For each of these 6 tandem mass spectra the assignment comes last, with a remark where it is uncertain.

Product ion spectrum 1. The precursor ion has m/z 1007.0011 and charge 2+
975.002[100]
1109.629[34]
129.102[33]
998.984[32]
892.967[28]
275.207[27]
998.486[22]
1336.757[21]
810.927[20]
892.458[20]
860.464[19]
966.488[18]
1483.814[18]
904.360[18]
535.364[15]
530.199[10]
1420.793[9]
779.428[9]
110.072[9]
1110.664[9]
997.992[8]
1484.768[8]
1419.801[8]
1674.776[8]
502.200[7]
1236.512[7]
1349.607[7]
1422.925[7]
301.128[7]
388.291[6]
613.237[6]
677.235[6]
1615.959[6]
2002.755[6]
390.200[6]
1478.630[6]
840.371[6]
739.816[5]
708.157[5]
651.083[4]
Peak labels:
* 975.002 = parent-CH4SO++
* 1109.629 = y(9)
* 129.102 = y(1)-H2O
* 998.984 = parent-NH3++ iso1
* 892.967 = y(14)++ iso1
* 275.207 = y(2)
* 998.486 = parent-NH3++
* 1336.757 = y(11)
* 810.927 = y(13)++
* 892.458 = y(14)++
* 860.464 = y(14)-CH4SO++
* 1483.814 = y(12)
* 904.360 = b(7)
* 535.364 = y(4)
* 530.199 = b(4)
* 1420.793 = y(12)-CH4SO iso1
* 110.072 = imm H
* 997.992 = parent-H2O++
* 1419.801 = y(12)-CH4SO
* 1674.776 = b(14)-CH4SO
* 502.200 = a(4)
* 1236.512 = b(10)
* 1349.607 = b(11)
* 301.128 = int YH
* 388.291 = y(3)
* 613.237 = b(5)-CH4SO
* 677.235 = b(5)
* 390.200 = int FLE
* 1478.630 = b(12)
* 739.816 = b(12)++
Plausible peptides: {"NDYHM(ox)NLGQFLEFLKK": "almost certain, 99%"}

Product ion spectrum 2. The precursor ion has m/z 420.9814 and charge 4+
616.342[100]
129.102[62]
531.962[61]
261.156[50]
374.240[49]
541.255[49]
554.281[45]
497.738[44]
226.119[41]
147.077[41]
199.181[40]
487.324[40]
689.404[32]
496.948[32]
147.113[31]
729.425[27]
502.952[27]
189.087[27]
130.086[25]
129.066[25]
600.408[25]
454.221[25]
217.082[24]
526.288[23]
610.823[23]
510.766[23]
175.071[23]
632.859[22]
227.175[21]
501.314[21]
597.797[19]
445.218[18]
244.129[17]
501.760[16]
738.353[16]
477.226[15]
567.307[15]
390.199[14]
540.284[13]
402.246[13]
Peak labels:
* 129.102 = y(1)-H2O
* 531.962 = y(13)+++
* 261.156 = y(2)
* 374.240 = y(3)
* 541.255 = b(9)++
* 147.077 = a(2)
* 199.181 = int LL-CO
* 487.324 = y(4)
* 689.404 = y(11)++
* 147.113 = y(1)
* 502.952 = y(12)+++
* 189.087 = int SE-CO
* 130.086 = y(1)-NH3
* 600.408 = y(5)
* 217.082 = int SE
* 175.071 = b(2)
* 632.859 = y(10)++
* 227.175 = int LL
* 597.797 = b(10)++
* 244.129 = y(2)-NH3
* 477.226 = b(8)++
Plausible peptides: {"SSELDRHQQLLLNK": "almost certain, 99%"}

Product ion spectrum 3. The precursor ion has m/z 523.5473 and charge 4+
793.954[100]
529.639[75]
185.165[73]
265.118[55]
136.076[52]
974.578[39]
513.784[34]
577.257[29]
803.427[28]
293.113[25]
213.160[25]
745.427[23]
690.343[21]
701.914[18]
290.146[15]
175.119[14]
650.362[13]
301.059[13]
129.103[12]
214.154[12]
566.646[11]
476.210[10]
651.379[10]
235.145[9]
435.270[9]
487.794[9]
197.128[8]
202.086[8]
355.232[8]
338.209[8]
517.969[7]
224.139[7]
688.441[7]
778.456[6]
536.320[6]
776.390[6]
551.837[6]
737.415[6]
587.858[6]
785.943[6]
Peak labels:
* 793.954 = y(14)++
* 529.639 = y(14)+++
* 185.165 = a(2)
* 265.118 = int YE-CO
* 136.076 = imm Y
* 974.578 = y(8)
* 293.113 = int YE
* 213.160 = b(2)
* 745.427 = y(13)++
* 701.914 = y(12)++
* 175.119 = y(1)
* 650.362 = y(5)
* 435.270 = y(3)
* 487.794 = y(8)++
* 197.128 = int PV
* 778.456 = y(6)
* 536.320 = y(4)
* 551.837 = y(9)++
Plausible peptides: {"LVYEPSTQAKPVKNTFLR": "almost certain, 99%"}

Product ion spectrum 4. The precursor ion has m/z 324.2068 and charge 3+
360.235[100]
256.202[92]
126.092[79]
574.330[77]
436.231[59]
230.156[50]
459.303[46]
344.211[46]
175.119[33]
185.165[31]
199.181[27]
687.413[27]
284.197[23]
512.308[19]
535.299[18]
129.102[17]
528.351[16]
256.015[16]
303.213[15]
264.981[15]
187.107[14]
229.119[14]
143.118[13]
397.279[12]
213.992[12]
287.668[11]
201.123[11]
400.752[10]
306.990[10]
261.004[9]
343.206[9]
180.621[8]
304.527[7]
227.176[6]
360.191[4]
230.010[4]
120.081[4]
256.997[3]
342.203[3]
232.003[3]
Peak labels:
* 360.235 = y(3)
* 256.202 = a(2)
* 574.330 = y(5)
* 230.156 = y(4)++
* 459.303 = y(4)
* 344.211 = y(6)++
* 175.119 = y(1)
* 199.181 = int IL-CO
* 687.413 = y(6)
* 284.197 = b(2)
* 512.308 = b(4)
* 303.213 = y(2)
* 229.119 = int LD
* 143.118 = a(1)
* 397.279 = b(3)
* 287.668 = y(5)++
* 201.123 = int LD-CO
* 400.752 = y(7)++
* 343.206 = y(3)-NH3
* 180.621 = y(3)++
* 227.176 = int IL
* 342.203 = int ILD
Plausible peptides: {"(ac)-KILDVGKR": "highly likely, 90%", "K(ac)ILDVGKR": "less likely, 10%"}

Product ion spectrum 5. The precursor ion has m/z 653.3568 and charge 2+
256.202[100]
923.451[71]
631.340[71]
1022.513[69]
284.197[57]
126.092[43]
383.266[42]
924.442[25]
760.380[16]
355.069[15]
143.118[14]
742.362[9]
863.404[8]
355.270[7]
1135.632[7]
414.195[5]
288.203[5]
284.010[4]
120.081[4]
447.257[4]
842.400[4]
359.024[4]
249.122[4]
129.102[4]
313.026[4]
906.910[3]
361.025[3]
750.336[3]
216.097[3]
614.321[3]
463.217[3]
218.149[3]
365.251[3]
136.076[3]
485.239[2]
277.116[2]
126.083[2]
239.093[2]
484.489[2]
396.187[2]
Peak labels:
* 256.202 = a(2)
* 923.451 = y(8)
* 631.340 = y(6)
* 1022.513 = y(9)
* 284.197 = b(2)
* 126.092 = imm K(ac)-NH3
* 383.266 = b(3)
* 760.380 = y(7)
* 143.118 = a(1)
* 742.362 = y(7)-H2O
* 355.270 = a(3)
* 414.195 = int PSTQ
* 447.257 = y(4)
* 129.102 = y(1)-H2O
* 614.321 = y(6)-NH3
* 218.149 = y(2)
* 365.251 = b(3)-H2O
* 136.076 = imm Y
* 485.239 = int PSTQA
Plausible peptides: {"K(ac)LVYEPSTQAK": "about even, 50%", "(ac)-KLVYEPSTQAK": "about even, 45%"}

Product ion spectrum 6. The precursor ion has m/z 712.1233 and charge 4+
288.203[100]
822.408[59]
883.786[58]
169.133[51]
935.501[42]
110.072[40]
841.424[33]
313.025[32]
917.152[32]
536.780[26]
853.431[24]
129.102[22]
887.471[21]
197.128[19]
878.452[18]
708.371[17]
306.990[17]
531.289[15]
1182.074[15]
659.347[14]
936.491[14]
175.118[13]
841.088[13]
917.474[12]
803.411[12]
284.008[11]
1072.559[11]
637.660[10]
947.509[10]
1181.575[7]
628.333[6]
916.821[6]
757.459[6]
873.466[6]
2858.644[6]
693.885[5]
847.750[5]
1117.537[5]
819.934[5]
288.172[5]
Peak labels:
* 288.203 = y(2)
* 822.408 = y(6)
* 883.786 = y(20)+++
* 169.133 = a(2)
* 935.501 = y(7)
* 110.072 = imm H
* 841.424 = y(19)+++ iso1
* 536.780 = y(8)++
* 853.431 = b(20)+++
* 887.471 = b(14)++
* 197.128 = b(2)
* 878.452 = b(14)-H2O++
* 531.289 = y(4)
* 659.347 = y(5)
* 175.118 = y(1)
* 841.088 = y(19)+++
* 917.474 = y(7)-H2O
* 1072.559 = y(8)
* 637.660 = b(15)+++
* 628.333 = b(10)-H2O++
* 916.821 = y(21)+++
* 693.885 = b(11)++
Plausible peptides: {"PVKNTFLRMWIYSHHIYQQDLR": "almost certain, 99%"}

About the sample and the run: organism=Homo sapiens. The protein sample was treated with trypsin for digestion. The experiment used HCD for fragmentation.